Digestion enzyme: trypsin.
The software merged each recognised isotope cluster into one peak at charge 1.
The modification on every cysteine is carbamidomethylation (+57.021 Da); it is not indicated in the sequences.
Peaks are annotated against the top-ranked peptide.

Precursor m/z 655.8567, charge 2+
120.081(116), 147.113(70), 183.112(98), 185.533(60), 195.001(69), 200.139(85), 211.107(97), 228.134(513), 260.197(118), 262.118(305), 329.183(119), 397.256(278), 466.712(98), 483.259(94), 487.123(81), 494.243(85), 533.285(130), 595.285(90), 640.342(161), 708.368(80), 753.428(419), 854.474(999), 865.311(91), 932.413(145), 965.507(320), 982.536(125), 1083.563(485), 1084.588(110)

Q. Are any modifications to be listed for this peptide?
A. No, none.

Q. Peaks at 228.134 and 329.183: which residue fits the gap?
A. Peak-to-peak difference 101.049; matches threonine (T), residue mass 101.048.

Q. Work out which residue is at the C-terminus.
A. K, lysine.

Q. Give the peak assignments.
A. 854.474 y7, 228.134 b2, 753.428 y6, 965.507 y8-NH3, 397.256 y3, 640.342 y5, 533.285 y9-H2O++, 982.536 y8, 329.183 b3, 260.197 y2, 211.107 b2-NH3, 483.259 y8-NH3++, 200.139 a2, 147.113 y1

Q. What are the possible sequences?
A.
1. LNTQTLNEHLK [0.99]

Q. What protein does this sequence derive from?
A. DNA topoisomerase I (LOC118273729, A0A2H1WTL6, Spodoptera frugiperda), residues 733 to 743 (not unique: other genes encoding it, 1).

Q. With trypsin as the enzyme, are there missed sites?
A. Missed sites: 0.